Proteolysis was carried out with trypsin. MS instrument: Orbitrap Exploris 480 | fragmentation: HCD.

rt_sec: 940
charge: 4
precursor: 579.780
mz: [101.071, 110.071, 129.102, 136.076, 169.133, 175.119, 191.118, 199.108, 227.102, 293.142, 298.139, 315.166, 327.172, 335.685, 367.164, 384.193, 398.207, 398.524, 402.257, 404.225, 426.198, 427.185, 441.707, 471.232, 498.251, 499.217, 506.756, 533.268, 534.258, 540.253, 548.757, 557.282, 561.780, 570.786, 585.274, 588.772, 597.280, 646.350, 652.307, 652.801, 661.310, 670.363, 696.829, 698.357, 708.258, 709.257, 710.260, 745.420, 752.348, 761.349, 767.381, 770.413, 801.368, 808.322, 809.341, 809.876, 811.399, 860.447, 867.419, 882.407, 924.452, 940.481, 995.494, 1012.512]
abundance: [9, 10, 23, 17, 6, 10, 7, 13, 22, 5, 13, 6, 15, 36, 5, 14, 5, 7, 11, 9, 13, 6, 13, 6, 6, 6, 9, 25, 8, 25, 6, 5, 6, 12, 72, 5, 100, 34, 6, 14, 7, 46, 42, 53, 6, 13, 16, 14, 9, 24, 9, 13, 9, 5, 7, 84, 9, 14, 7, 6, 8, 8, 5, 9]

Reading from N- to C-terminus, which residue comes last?
Arginine (R).

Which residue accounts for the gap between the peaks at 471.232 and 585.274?
The distance between the peaks is 114.042, which fits the residue mass of asparagine (N), 114.043.

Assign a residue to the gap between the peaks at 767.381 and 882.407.
Gap: 115.026 | Match: aspartate (D) | Residue mass: 115.027

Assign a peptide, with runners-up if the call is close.
1. AGRGENIPEAQPVDDSYDARR | 0.99

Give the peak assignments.
175.12 y1 +R, 402.26 y3 +AR, 767.38 y6 +SYD, 384.19 y6++, 882.41 y7 +D, 441.71 y7++, 499.22 y8++ +D, 548.76 y9++ +V, 597.28 y10++ +P, 398.52 y10+++, 661.31 y11++ +Q, 696.83 y12++ +A, 761.35 y13++ +E, 809.88 y14++ +P, 540.25 y14+++, 471.23 b5, 585.27 b6 +N, 293.14 b6++, 698.36 b7 +I, 398.21 b8++ +P, 924.45 b9 +E, 995.49 b10 +A, 498.25 b10++, 588.77 y10-NH3++, 652.31 y11-H2O++, 652.80 y11-NH3++, 752.35 y13-H2O++, 801.37 y14-NH3++, 101.07 a2, 557.28 a6, 670.36 a7, 199.11 internal PE-CO, 227.10 internal PE, 298.14 internal PEA, 426.20 internal PEAQ, 427.19 internal PVDD, 136.08 imm(Y)

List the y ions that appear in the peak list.
y1, y3, y6, y7, y8, y9, y10, y11, y12, y13 and y14.

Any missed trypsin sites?
Missed cleavages: 2; C-terminal to R3 and R20.